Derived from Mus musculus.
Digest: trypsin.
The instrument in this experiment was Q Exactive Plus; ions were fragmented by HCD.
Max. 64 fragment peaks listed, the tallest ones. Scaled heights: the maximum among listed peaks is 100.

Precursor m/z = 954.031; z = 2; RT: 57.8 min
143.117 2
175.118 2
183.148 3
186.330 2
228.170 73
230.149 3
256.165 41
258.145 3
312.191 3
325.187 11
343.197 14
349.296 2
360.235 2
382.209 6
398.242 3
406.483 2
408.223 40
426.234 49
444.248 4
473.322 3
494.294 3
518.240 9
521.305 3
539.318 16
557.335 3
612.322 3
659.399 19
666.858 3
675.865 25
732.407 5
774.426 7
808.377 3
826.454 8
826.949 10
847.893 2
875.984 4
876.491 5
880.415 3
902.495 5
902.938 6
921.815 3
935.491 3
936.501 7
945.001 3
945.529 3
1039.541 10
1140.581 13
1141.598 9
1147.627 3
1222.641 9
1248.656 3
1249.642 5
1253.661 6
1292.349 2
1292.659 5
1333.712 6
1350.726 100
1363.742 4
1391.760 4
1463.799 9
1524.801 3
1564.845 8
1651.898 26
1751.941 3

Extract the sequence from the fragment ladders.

The precursor has m/z 954.031 and charge 2+, which gives a neutral mass of 1906.047 Da.

y series, reading in from the C-terminus, initial value water plus a proton (19.018):
y(n) 360.235: +341.217 = an unresolved gap
y(n) 473.322: +113.087 = L/I
y(n) 659.399: +186.077 = W
y(n) 774.426: +115.027 = D
y(n) 902.495: +128.069 = Q
y(n) 1039.541: +137.046 = H
y(n) 1140.581: +101.040 = T
y(n) 1253.661: +113.080 = L/I
y(n) 1350.726: +97.065 = P
y(n) 1463.799: +113.073 = L/I
y(n) 1564.845: +101.046 = T
MH+ minus the last y ion: 342.21 = an unresolved gap

Start at 1.007 (a proton) and follow the b series from the N-terminus:
b2 256.165: +255.158 = possibly R + V (order not shown)
b3 343.197: +87.032 = S
b4 444.248: +101.051 = T
b5 557.335: +113.087 = L/I
b(n) 1248.656: +691.321 = an unresolved gap

What the steps support is (255.158 Da)STLPLTHQDWL(341.217 Da); they leave the rest open. Any L could be I.

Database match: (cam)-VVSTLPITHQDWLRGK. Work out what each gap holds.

- (cam)-VV: calculated 255.158, observed 255.158
- RGK: calculated 341.218, observed 341.217
Peptide mass: 1906.042 Da (calculated).

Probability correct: 0.85
Explained peaks: 228.170 -> a2, 256.165 -> b2, 312.191 -> int(TLP), 325.187 -> b3-H2O, 343.197 -> b3, 360.235 -> y3, 426.234 -> b4-H2O, 444.248 -> b4, 473.322 -> y4, 539.318 -> b5-H2O, 557.335 -> b5, 659.399 -> y5, 666.858 -> y11-H2O^2, 675.865 -> y11^2, 732.407 -> y12^2, 774.426 -> y6, 826.454 -> y14^2, 826.949 -> y14^2 iso1, 875.984 -> y15^2, 876.491 -> y15^2 iso1, 902.495 -> y7, 945.529 -> prec-NH3^2, 1039.541 -> y8, 1140.581 -> y9, 1248.656 -> b11, 1253.661 -> y10, 1333.712 -> y11-NH3, 1350.726 -> y11, 1463.799 -> y12, 1564.845 -> y13, 1651.898 -> y14